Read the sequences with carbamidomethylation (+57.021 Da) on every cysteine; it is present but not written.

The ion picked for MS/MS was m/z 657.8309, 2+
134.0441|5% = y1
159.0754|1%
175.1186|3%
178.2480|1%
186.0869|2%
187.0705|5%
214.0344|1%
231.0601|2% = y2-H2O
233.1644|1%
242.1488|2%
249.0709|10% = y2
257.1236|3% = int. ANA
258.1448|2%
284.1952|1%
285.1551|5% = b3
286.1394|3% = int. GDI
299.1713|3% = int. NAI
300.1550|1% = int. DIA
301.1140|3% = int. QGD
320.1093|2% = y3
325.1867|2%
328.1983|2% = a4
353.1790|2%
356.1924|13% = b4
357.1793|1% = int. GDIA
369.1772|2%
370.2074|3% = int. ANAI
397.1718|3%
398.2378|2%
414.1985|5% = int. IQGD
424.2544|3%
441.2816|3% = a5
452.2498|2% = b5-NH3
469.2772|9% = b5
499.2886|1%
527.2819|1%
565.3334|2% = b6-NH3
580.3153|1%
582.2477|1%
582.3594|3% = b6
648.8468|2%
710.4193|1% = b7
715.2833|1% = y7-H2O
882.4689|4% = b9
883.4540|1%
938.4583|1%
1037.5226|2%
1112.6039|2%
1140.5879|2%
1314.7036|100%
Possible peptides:
1) VANAIIQGDIADD (confidence 99%)
Precursor error: +0.7 ppm; Cleavages seen: 9 of 12; From protein: Ribitol-5-phosphate cytidylyltransferase 2 (tarI2, P65176); Location: 226-238; Protein's organism: Staphylococcus aureus; Precursor neutral mass: 1313.647 Da

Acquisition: Sample source (organism): Staphylococcus aureus. Proteins were proteolysed with trypsin. Instrument: Orbitrap Fusion Lumos.